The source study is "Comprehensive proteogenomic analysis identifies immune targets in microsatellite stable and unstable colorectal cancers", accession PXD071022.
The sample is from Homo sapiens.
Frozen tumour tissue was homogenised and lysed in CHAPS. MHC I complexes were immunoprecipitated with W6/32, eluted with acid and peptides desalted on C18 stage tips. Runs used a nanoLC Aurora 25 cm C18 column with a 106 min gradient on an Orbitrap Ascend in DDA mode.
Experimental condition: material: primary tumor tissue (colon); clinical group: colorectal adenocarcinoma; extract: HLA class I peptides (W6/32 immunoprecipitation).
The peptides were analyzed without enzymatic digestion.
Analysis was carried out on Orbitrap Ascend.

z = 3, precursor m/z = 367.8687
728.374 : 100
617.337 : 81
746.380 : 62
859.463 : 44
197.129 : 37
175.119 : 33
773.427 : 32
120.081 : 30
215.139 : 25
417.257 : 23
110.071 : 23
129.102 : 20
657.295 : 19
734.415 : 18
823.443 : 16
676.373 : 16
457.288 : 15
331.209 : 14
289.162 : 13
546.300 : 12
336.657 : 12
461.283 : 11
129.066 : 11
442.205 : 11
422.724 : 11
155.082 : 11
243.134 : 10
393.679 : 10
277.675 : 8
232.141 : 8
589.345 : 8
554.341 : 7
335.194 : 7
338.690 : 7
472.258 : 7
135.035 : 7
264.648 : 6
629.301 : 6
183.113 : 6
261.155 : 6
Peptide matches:
1. EIIEAEKNR | 99%
Chemical formula: C46H80N14O17
Monoisotopic mass: 1100.5826 Da
Error: +1.5 ppm
Share of listed intensity explained: 51%
Bond coverage: 7 of 8
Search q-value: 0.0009
Protein match: Integrin alpha-9 (ITGA9, Q13797)
Measured neutral mass: 1100.584 Da
Stretches of unproven order: E1-I2
Assigned peaks:
728.374 : 100 "y6-H2O"
617.337 : 81 "y5"
746.380 : 62 "y6"
859.463 : 44 "y7"
197.129 : 37 "?"
175.119 : 33 "y1"
773.427 : 32 "?"
120.081 : 30 "?"
215.139 : 25 "a2"
417.257 : 23 "y3"
110.071 : 23 "?"
129.102 : 20 "?"
657.295 : 19 "?"
734.415 : 18 "?"
823.443 : 16 "?"
676.373 : 16 "?"
457.288 : 15 "?"
331.209 : 14 "?"
289.162 : 13 "y2"
546.300 : 12 "y4"
336.657 : 12 "?"
461.283 : 11 "?"
129.066 : 11 "?"
442.205 : 11 "?"
422.724 : 11 "?"
155.082 : 11 "?"
243.134 : 10 "b2"
393.679 : 10 "?"
277.675 : 8 "?"
232.141 : 8 "?"
589.345 : 8 "?"
554.341 : 7 "?"
335.194 : 7 "?"
338.690 : 7 "?"
472.258 : 7 "?"
135.035 : 7 "?"
264.648 : 6 "y4-H2O 2+"
629.301 : 6 "?"
183.113 : 6 "?"
261.155 : 6 "?"